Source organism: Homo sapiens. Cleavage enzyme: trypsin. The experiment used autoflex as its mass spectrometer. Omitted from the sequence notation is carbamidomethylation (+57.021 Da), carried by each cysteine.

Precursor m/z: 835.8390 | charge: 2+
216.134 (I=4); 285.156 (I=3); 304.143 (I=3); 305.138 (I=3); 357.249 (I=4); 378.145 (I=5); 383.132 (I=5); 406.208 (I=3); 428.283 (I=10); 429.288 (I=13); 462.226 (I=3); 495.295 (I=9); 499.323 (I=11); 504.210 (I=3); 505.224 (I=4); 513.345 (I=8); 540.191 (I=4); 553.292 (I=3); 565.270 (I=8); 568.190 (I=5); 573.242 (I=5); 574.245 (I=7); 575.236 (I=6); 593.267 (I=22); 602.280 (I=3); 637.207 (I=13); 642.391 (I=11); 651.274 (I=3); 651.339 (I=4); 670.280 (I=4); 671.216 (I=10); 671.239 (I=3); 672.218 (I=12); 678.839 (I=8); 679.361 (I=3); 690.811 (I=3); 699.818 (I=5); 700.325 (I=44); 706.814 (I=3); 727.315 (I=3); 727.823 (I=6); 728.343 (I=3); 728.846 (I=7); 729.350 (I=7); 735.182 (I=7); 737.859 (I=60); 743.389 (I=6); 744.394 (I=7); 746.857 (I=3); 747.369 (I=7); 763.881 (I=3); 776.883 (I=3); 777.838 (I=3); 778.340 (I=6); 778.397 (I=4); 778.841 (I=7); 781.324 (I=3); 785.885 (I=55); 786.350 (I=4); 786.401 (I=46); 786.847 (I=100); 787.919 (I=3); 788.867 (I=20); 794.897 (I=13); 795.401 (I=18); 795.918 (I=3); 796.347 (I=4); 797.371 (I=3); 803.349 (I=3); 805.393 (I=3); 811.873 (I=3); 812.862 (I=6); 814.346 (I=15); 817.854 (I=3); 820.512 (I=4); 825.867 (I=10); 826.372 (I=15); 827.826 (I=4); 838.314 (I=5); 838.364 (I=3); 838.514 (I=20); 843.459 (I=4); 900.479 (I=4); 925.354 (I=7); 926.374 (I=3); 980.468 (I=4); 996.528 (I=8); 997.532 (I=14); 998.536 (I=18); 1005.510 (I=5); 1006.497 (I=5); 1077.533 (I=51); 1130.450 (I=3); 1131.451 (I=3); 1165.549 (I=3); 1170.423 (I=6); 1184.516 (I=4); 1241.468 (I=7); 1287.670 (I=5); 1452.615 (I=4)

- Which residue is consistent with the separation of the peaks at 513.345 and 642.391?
  They sit 129.046 apart, and that matches glutamate (E) (residue mass 129.043).

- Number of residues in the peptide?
  13 residues.

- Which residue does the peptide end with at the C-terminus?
  Lysine [K].

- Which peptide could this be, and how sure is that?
    [Gln->pyro-Glu]-QEES[Phospho]ES[Phospho]PVERPLK (confidence 98%)

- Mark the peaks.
  * 786.847 = p-H3PO4^2+
* 838.514 = y7
* 642.391 = y5
* 513.345 = y4
* 735.182 = b6-H3PO4
* 568.190 = b5-H3PO4
* 1005.510 = y8
* 357.249 = y3
* 820.512 = y7-H2O
* 651.274 = y10^2+

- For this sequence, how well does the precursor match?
  m/z calculated: 835.8392. Resulting error: -0.2 ppm.